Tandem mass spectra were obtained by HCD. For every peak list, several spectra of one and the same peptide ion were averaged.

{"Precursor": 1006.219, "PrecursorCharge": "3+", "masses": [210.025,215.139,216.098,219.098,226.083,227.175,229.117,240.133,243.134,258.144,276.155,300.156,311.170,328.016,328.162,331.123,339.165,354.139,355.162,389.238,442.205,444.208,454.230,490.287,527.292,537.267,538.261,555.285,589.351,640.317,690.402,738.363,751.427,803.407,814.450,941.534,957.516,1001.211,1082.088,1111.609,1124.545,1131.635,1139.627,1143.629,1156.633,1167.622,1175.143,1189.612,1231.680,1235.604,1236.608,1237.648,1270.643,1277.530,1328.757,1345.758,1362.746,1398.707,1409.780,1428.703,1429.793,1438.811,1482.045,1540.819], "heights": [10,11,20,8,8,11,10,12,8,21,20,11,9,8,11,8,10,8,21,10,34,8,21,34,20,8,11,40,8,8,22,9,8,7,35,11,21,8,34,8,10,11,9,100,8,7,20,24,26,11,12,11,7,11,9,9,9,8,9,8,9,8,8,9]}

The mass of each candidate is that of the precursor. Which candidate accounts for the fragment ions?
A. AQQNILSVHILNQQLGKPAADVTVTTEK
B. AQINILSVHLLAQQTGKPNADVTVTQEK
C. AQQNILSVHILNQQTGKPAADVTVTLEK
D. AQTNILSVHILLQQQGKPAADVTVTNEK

C
The matched b and y ions number 9 for A, 2 for B, 15 for C and 1 for D.

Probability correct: 99%
Ions assigned: y2 = 276.16; y3 = 389.24; y4 = 490.29; y5 = 589.35; y6 = 690.40; y11 = 1143.63; y13 = 1328.76; y14 = 1429.79; y20^2 = 1082.09; y21^2 = 1131.64; y22^2 = 1175.14; y23^2 = 1231.68; b3 = 328.16; b4 = 442.21; b5 = 555.29; y2-H2O = 258.14; y9-H2O = 957.52; y15-NH3 = 1540.82; b5-H2O = 537.27; b5-NH3 = 538.26; b7-NH3 = 738.36; b26-NH3^2 = 1362.75; a5 = 527.29; int TL = 215.14; int IL = 227.18; int PAA = 240.13; int LE = 243.13; int PAAD = 355.16; int PAADV = 454.23